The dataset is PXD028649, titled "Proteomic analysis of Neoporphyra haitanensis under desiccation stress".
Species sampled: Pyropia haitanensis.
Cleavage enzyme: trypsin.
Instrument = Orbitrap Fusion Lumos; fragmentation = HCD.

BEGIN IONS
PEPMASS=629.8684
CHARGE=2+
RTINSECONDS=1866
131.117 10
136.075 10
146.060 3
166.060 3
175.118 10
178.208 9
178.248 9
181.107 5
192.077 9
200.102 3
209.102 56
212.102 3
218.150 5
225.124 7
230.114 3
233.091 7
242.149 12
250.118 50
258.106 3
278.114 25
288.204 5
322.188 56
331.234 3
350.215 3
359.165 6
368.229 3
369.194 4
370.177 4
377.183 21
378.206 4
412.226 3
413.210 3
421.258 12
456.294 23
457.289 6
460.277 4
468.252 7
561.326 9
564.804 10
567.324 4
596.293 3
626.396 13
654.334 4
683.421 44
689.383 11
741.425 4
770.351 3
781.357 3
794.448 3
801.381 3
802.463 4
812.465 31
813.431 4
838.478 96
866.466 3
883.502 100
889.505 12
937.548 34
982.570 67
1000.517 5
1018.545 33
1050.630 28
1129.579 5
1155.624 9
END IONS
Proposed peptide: AHIVPGLDAPLR
How sure: confident
Not ruled out: none close
Modified residues: none
Formula: C57H95N17O15
Calculated monoisotopic mass: 1257.7194 Da
Matched intensity: 35%
Bond coverage: 7 of 11
Protein: Uncharacterized protein (I4F81_010875, A0ACC3CF38)
Position in protein: 306-317
Measured neutral mass: 1257.722 Da
Residues whose order the peaks leave open: A1-H2, G6-D8, A9-P10
Identified fragments: y1 = 175.118; a2 = 181.107; b2 = 209.102; y2 = 288.204; b3 = 322.188; y3-NH3 = 368.229; b4 = 421.258; y4 = 456.294; y9-H2O^2+ = 460.277; y7 = 741.425; y8 = 838.478; y9 = 937.548; y10 = 1050.630
Probably co-isolated: NYVAEGPQILR, charge 2, m/z 630.34; its peaks: b2 = 278.114; b3 = 377.183; y5 = 626.396; y6 = 683.421; y7 = 812.465; y8 = 883.502; y9 = 982.570